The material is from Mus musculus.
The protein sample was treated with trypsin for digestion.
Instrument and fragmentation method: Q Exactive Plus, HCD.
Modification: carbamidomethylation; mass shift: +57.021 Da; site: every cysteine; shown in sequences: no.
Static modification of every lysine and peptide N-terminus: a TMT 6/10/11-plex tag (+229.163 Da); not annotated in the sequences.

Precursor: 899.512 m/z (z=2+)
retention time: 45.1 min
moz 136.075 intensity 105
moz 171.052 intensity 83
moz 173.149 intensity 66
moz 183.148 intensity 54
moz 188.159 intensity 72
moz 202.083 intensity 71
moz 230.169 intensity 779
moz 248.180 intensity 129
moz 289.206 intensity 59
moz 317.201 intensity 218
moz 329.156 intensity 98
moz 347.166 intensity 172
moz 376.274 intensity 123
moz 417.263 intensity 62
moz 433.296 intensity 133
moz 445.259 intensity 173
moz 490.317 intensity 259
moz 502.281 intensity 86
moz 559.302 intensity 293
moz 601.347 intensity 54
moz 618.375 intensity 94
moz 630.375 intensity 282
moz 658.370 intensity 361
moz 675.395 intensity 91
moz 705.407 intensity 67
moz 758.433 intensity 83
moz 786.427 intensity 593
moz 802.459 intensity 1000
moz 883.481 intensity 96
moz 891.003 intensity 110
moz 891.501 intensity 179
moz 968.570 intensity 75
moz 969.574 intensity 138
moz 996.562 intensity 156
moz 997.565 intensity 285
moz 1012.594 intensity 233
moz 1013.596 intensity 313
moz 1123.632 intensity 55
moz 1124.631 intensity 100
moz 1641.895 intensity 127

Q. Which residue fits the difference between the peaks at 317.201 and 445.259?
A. It works out to 128.058, which fits glutamine (Q) (residue mass 128.059).

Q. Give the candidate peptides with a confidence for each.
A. SQGGVQPIPSQGGK, probability 99%

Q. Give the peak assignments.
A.
230.169 tag ion
289.206 a1
317.201 b1
376.274 y1
417.263 a2
433.296 y2
445.259 b2
490.317 y3
502.281 b3
559.302 b4
601.347 y4-NH3
618.375 y4
630.375 a5
658.370 b5
705.407 y5
758.433 a6
786.427 b6
802.459 y6
883.481 b7
891.003 p-NH3++
891.501 p-NH3++ isotope
968.570 a8
996.562 b8
1012.594 y8
1123.632 y9-NH3

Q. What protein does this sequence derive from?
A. Constitutive coactivator of PPAR-gamma-like protein 1 (FAM120A, Q6A0A9), residues 931 to 944.